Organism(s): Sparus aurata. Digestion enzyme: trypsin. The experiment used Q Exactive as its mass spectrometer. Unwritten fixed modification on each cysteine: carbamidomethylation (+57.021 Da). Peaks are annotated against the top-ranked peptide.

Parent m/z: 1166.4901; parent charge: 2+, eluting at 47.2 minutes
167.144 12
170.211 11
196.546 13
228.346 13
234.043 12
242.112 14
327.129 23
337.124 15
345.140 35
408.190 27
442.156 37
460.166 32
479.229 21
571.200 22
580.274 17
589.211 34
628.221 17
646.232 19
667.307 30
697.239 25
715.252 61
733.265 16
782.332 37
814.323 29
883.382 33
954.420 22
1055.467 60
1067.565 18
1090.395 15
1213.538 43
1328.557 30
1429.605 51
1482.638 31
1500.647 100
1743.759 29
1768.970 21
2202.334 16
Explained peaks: {"408.190": "y3 +CTK", "479.229": "y4 +A", "580.274": "y5 +T", "667.307": "y6 +S", "782.332": "y7 +D", "883.382": "y8 +T", "954.420": "y9 +A", "1055.467": "y10 +T", "1213.538": "y12 +SA", "1328.557": "y13 +D", "1429.605": "y14 +T", "1500.647": "y15 +A", "1743.759": "y18 +GSV", "345.140": "b3 +(+42.01)-SNT", "460.166": "b4 +D", "589.211": "b5 +E", "646.232": "b6 +G", "733.265": "b7 +S", "1482.638": "y15-H2O", "327.129": "b3-H2O", "442.156": "b4-H2O", "571.200": "b5-H2O", "628.221": "b6-H2O", "715.252": "b7-H2O", "814.323": "b8-H2O"}
Top candidate: (+42.01)-SNTDEGSVATDSATATDSTACTK - almost certain
Elemental formula: C89H146N26O45S | Calculated mass: 2330.9656 Da | Matched intensity: 82% | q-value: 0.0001 | Source protein: Caspase-6 (CASP6, A0A671WS44) | Residues: 2-24